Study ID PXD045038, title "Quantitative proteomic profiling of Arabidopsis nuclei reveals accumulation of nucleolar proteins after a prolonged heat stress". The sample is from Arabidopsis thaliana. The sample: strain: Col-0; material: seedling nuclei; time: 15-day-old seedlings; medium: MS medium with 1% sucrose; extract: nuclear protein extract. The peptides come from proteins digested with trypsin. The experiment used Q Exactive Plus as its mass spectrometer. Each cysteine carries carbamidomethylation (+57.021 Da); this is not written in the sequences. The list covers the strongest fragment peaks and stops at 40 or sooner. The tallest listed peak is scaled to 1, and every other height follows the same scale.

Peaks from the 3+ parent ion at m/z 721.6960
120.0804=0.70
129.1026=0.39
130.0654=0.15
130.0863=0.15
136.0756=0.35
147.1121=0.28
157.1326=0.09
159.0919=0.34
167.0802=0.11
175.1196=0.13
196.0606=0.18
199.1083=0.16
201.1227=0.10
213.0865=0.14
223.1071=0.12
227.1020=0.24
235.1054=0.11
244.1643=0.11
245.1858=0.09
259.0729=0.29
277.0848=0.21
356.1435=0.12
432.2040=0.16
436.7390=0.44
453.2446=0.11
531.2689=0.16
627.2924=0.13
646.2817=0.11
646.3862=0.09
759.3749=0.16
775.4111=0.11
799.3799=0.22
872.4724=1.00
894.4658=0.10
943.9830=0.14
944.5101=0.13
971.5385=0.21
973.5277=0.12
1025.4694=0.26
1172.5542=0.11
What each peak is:
| m/z | ion |
|---|---|
| 147.1121 | y(1) |
| 646.3862 | y(6) |
| 775.4111 | y(7) |
| 872.4724 | y(8) |
| 436.7390 | y(8)++ |
| 973.5277 | y(9) |
| 894.4658 | y(16)++ |
| 943.9830 | y(17)++ |
| 277.0848 | b(2) |
| 129.1026 | y(1)-H2O |
| 130.0863 | y(1)-NH3 |
| 213.0865 | b(2)-CH4SO |
| 259.0729 | b(2)-H2O |
| 799.3799 | b(7)-H2O |
| 1025.4694 | b(9)-H2O |
| 1172.5542 | b(10)-H2O |
| 199.1083 | int(TP) |
| 227.1020 | int(PE) |
| 356.1435 | int(PEE) |
| 120.0804 | immonium F |
Putative peptide: EM(ox)VGDRLPEFTPEESALVK
Match probability: 0.90
Mods: oxidation on M2 | Formula: C94H151N23O33S | Calculated mass: 2162.0565 Da | Explained intensity: 63% | Observed mass: 2162.066 Da